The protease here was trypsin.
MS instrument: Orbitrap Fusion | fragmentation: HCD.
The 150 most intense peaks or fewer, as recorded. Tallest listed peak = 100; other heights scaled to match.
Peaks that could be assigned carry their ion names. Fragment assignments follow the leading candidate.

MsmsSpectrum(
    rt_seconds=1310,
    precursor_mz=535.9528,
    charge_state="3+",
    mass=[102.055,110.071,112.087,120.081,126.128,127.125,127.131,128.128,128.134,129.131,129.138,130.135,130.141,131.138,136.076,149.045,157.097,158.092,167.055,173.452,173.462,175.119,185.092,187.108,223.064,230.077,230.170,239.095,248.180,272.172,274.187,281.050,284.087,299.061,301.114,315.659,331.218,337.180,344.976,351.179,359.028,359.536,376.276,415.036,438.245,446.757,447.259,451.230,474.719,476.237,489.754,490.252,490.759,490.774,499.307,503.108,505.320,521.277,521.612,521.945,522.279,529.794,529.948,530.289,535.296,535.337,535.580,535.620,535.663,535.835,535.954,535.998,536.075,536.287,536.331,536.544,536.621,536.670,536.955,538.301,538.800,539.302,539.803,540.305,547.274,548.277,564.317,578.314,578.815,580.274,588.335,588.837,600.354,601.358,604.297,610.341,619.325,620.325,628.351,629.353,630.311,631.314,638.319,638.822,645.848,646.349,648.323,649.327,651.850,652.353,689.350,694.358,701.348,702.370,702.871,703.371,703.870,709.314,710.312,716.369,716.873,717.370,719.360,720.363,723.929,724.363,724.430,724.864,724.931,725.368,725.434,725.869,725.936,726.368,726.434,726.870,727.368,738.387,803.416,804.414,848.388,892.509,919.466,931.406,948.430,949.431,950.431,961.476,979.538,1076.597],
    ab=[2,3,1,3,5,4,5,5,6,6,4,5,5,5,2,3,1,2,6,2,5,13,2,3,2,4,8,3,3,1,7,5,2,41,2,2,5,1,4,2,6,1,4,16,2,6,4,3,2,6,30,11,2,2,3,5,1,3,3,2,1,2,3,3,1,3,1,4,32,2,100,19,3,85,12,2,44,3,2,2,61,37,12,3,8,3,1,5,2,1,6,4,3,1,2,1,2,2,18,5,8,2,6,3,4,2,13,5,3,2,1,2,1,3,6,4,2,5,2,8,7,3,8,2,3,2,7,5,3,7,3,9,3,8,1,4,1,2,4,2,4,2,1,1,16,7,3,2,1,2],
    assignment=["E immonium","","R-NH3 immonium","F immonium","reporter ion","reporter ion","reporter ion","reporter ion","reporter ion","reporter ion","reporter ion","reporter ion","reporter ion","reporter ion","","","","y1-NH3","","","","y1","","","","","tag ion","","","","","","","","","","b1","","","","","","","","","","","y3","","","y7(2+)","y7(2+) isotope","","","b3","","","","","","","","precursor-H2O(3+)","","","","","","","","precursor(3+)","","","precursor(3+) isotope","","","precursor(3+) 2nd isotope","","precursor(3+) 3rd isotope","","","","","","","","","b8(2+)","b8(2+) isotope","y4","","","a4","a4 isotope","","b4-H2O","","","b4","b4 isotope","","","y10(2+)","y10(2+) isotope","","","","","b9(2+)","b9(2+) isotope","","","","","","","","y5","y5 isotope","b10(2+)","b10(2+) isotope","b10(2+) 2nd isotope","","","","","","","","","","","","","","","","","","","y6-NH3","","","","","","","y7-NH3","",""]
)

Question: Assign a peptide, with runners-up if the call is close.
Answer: [+229.1629]-TPAEIREEFER - 99%

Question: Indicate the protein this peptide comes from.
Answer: DnaJ homolog subfamily C member 11 (DNAJC11, Q9NVH1), residues 99 to 109.